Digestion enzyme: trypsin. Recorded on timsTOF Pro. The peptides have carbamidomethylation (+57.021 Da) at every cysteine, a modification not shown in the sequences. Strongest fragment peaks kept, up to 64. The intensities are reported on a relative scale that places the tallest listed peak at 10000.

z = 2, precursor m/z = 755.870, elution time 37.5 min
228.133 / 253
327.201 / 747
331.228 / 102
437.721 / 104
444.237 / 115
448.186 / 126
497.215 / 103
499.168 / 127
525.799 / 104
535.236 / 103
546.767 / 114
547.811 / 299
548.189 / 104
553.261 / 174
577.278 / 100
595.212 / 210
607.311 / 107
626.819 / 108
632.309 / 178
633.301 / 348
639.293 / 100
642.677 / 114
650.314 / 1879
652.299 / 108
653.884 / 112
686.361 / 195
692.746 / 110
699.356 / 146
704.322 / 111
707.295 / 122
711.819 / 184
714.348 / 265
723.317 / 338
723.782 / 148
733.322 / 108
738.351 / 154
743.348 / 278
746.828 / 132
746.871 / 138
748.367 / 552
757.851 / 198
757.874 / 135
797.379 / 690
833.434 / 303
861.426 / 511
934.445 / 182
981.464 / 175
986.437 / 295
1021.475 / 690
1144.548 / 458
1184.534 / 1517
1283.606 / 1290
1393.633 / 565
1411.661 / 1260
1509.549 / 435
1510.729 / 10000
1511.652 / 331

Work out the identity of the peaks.
228.133: b2; 327.201: b3; 553.261: y5; 632.309: y6-H2O; 633.301: y11-H2O^2; 650.314: y6; 686.361: a6; 714.348: b6; 746.871: precursor-H2O^2; 797.379: y7; 833.434: a7; 861.426: b7; 934.445: y8; 1021.475: y9; 1144.548: b10; 1184.534: y10; 1283.606: y11; 1393.633: y12-H2O; 1411.661: y12; 1510.729: precursor

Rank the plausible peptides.
1. VQVYSHFPGEYGK [secure]

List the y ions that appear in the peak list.
y5, y6, y7, y8, y9, y10, y11 and y12.